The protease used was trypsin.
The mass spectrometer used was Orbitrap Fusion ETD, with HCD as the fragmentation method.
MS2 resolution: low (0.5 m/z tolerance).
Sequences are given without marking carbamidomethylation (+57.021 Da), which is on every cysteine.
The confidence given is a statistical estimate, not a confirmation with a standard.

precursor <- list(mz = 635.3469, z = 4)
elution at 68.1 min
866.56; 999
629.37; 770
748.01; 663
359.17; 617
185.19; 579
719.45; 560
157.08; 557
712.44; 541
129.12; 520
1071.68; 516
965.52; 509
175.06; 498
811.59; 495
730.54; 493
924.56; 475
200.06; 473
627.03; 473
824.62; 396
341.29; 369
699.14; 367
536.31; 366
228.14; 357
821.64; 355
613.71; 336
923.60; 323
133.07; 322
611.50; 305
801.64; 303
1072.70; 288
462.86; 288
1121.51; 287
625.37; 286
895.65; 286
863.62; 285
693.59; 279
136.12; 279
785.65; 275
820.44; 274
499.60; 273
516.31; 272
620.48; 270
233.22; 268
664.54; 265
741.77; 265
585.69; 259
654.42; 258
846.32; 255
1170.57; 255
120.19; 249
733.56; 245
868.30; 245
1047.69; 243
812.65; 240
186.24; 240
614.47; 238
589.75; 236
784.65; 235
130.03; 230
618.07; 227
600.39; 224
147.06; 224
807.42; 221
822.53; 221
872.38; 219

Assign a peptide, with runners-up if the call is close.
IAIFGGTHGNELTGVFLVTHWLR
Estimated confidence: secure, 99%

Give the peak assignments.
* 120.19 = imm. F
* 157.08 = a2 or y1-H2O
* 175.06 = y1
* 185.19 = b2
* 462.86 = y7^2+
* 536.31 = y8^2+
* 611.50 = y4
* 627.03 = y16^3+
* 699.14 = y19^3+
* 712.44 = y5
* 748.01 = y20^3+
* 811.59 = y6
* 812.65 = y6 isotope
* 924.56 = y7
* 1047.69 = y19^2+
* 1071.68 = y8
* 1072.70 = y8 isotope
* 1121.51 = y20^2+